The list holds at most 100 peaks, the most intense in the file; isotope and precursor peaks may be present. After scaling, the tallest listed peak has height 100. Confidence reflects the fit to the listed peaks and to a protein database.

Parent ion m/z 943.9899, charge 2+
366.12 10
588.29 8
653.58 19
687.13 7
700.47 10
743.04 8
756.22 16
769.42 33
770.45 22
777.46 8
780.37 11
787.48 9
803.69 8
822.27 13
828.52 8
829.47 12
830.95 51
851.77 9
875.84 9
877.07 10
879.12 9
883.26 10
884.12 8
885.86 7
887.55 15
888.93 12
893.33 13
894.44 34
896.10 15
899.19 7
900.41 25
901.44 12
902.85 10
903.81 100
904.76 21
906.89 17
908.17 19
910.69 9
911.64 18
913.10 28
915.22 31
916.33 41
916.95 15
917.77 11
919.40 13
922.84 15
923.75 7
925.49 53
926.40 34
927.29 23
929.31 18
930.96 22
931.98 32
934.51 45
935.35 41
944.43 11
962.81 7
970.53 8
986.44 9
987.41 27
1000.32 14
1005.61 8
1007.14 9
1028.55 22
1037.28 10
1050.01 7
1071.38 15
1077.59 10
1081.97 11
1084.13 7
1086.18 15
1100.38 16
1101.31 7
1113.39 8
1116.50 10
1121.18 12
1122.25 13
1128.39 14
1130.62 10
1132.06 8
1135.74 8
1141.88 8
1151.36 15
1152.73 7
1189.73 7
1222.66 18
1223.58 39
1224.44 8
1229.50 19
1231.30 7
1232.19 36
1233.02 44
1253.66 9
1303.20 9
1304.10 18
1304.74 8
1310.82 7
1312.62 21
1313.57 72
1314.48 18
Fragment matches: y6 769.42 | y7 916.33 | y8 987.41 | y10 1229.50 | y13^2 780.37 | y14^2 830.95 | y15^2 887.55 | b7 787.48 | b8 900.41 | y5-H2O 588.29 | y9 or b10-H2O 1100.38 | prec-H2O^2 934.51 | b8 13C 901.44
Peptide matches:
#1 LITNSEEIAFYNGNK(+8.01)R(+10.01) | 99%
Matched intensity: 18% | Cleavages seen: 8 of 15 | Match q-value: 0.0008 | Protein: ATP-binding cassette sub-family D member 3 (ABCD3, P28288) | Observed mass: 1885.965 Da | Residues the ladder does not order: N4-E6, Y11-R16

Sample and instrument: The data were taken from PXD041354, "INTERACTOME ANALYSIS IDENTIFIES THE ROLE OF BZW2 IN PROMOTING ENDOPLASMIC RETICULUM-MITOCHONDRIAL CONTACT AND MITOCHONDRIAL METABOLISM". Derived from Homo sapiens. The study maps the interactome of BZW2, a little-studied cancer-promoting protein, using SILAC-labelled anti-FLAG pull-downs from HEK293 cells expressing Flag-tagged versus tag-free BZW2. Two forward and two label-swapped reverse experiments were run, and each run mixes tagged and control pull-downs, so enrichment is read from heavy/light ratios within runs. enzyme=trypsin. Acquired on Orbitrap Fusion with CID. Fragment m/z values are accurate only to about 0.5.